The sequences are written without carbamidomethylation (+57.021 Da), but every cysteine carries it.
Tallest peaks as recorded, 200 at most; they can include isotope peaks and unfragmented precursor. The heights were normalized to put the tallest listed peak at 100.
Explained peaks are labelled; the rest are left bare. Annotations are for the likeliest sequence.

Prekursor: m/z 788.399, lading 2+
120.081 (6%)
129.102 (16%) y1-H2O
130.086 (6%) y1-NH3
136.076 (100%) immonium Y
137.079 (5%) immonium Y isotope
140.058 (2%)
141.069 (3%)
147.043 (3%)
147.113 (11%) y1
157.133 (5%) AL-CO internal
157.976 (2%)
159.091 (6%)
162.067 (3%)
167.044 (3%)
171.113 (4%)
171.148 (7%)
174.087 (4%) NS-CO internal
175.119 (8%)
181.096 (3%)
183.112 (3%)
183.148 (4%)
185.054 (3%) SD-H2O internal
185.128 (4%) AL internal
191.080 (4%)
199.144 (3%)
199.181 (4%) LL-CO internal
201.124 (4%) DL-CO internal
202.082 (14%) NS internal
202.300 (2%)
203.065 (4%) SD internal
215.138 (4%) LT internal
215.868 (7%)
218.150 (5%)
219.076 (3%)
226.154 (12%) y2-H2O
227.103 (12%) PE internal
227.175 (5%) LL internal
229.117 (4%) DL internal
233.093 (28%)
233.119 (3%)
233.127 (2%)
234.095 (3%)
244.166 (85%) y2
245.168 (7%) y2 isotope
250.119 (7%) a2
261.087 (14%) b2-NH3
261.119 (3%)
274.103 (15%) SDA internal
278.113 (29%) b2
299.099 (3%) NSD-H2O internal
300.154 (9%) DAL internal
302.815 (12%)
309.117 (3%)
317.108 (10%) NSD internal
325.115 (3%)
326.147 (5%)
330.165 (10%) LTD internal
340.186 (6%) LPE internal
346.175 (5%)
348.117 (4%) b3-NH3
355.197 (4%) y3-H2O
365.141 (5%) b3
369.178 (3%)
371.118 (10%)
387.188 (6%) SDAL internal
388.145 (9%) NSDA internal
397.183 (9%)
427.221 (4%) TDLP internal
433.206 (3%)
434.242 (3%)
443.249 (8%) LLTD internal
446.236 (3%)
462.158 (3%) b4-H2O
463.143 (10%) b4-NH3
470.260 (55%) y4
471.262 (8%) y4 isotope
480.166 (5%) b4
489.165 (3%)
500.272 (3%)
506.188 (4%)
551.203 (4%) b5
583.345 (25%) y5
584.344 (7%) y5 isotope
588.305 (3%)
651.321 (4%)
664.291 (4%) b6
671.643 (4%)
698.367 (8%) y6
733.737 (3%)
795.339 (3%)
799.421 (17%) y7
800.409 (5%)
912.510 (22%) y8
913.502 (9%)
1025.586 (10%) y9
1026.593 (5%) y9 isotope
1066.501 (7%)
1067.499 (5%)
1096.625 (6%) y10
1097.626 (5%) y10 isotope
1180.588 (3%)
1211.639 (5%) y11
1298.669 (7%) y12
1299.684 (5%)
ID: YNSDALLTDLPEPK
Estimated probability: 0.99
Modified residues: none
Elemental formula: C70H110N16O25
Monoisotopic mass: 1574.7828 Da
Intensity explained: 73%
Backbone bonds with an ion: 11 of 13

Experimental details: The study's record names Candida albicans and Proteus mirabilis HI4320. Pellets were bead-beaten in SDS lysis buffer; supernatants were concentrated on C4 SPE. Proteins were reduced, alkylated, acetone-precipitated and digested with trypsin/LysC. Nano-LC on a 50 cm C18 column, positive ESI, Q Exactive HF data-dependent Top15 HCD, label-free. Sample conditions: strain: HI4320; medium: KBM cell culture medium; treatment: none (unconditioned medium); time: 5 h. Enzyme used for proteolysis: trypsin. Source instrument: Q Exactive HF.